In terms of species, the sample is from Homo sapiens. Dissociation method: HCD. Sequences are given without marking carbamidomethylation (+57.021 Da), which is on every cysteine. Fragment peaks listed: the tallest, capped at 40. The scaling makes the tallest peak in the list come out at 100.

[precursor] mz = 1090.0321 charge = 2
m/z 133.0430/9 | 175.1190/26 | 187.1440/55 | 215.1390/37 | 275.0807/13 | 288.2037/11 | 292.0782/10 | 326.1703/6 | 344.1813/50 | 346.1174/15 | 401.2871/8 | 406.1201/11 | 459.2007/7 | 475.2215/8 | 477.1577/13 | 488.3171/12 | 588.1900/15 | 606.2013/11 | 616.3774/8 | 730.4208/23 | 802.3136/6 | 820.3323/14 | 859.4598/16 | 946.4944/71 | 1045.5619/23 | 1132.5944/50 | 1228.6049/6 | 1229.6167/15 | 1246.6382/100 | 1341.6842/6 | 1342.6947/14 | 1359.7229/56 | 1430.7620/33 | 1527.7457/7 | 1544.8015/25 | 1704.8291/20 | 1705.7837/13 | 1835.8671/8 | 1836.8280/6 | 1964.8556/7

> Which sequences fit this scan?
TIEMCNALNSVSENQSLLR - firm, 99%

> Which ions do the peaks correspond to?
* 133.0430 = imm(C(cam))
* 175.1190 = y1
* 187.1440 = a2
* 215.1390 = b2
* 275.0807 = internal CN
* 288.2037 = y2
* 292.0782 = internal MC
* 326.1703 = b3-18
* 344.1813 = b3
* 346.1174 = internal CNA
* 401.2871 = y3
* 406.1201 = internal MCN
* 459.2007 = internal CNAL
* 475.2215 = b4
* 477.1577 = internal MCNA
* 488.3171 = y4
* 616.3774 = y5
* 730.4208 = y6
* 820.3323 = b7
* 859.4598 = y7
* 946.4944 = y8
* 1045.5619 = y9
* 1132.5944 = y10
* 1229.6167 = y11-17
* 1246.6382 = y11
* 1342.6947 = y12-17
* 1359.7229 = y12
* 1430.7620 = y13
* 1544.8015 = y14
* 1704.8291 = y15
* 1835.8671 = y16

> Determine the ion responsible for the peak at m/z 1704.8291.
The peak at m/z 1704.8291 is the ion y15, which here means the last 15 residues (CNALNSVSENQSLLR), charge 1+.